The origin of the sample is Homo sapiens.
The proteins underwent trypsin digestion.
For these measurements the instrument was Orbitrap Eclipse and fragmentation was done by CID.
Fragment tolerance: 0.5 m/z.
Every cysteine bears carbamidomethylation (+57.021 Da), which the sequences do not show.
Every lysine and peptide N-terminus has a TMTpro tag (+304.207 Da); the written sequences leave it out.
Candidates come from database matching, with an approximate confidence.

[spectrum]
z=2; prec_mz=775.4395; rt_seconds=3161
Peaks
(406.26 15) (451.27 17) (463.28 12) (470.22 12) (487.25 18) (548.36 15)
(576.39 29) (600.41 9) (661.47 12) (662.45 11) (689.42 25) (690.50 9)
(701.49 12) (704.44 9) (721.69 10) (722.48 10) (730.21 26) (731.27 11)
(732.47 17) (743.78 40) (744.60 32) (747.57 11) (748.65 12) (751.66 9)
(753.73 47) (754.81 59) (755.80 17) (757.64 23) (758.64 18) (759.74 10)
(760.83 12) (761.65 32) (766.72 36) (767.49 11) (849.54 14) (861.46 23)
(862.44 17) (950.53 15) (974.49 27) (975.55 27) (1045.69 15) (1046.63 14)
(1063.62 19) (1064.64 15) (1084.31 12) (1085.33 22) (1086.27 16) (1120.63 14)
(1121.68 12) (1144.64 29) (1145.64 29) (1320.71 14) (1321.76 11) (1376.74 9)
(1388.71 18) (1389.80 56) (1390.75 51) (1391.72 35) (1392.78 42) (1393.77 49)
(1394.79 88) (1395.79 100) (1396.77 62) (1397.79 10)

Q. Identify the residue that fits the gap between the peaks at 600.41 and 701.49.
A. The difference is 101.08, which corresponds to threonine (T), residue mass 101.05.

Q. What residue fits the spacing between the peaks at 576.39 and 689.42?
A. Peak-to-peak difference 113.03; matches leucine or isoleucine (L/I), residue mass 113.08.

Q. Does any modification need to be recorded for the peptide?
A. No reportable modification.

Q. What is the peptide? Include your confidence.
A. TGIICTIGPASR
Assignment confidence: 0.99

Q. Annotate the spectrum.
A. 406.26 -> b1 | 463.28 -> b2 | 470.22 -> y5-NH3 | 487.25 -> y5 | 548.36 -> a3 | 576.39 -> b3 | 600.41 -> y6 | 661.47 -> a4 | 689.42 -> b4 | 690.50 -> b4 13C | 701.49 -> y7 | 766.72 -> parent-H2O^2+ | 849.54 -> b5 | 861.46 -> y8 | 950.53 -> b6 | 974.49 -> y9 | 1045.69 -> b7-H2O | 1063.62 -> b7 | 1064.64 -> b7 13C | 1120.63 -> b8 | 1121.68 -> b8 13C | 1144.64 -> y11

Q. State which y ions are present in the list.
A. y5, y6, y7, y8, y9 and y11.

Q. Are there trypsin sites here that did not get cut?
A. No, none.

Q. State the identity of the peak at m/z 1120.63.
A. m/z 1120.63 is labelled b8, which refers to the first 8 residues (TGIICTIG), charge 1+.